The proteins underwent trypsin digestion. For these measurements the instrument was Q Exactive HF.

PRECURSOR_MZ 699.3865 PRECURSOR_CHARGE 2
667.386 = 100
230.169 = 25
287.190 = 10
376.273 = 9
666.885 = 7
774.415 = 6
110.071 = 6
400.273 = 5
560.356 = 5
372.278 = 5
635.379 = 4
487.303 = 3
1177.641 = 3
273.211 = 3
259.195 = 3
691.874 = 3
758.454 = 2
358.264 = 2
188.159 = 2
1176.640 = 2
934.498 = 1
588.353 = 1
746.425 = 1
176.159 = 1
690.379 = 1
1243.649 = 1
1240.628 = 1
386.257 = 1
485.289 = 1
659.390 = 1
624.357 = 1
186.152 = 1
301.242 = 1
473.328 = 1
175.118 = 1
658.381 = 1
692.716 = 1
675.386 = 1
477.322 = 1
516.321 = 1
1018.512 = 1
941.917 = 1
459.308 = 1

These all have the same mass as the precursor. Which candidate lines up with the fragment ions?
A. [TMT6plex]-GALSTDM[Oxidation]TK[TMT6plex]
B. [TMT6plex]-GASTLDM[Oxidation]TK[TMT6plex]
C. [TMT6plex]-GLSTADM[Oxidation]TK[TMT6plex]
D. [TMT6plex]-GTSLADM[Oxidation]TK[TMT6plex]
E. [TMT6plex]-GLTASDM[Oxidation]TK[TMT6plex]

C
How many b and y ions match? 6 for A, 6 for B, 9 for C, 7 for D and 7 for E.

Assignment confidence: firm, 99%
Matched peaks: 376.273 -> y1, 477.322 -> y2, 624.357 -> y3, 287.190 -> b1, 400.273 -> b2, 487.303 -> b3, 588.353 -> b4, 659.390 -> b5, 774.415 -> b6, 358.264 -> y1-H2O, 675.386 -> y4-CH4SO, 934.498 -> y7-CH4SO, 259.195 -> a1, 372.278 -> a2, 459.308 -> a3, 560.356 -> a4, 746.425 -> a6, 667.386 -> precursor-CH4SO(2+), 690.379 -> precursor-H2O(2+), 230.169 -> whole tag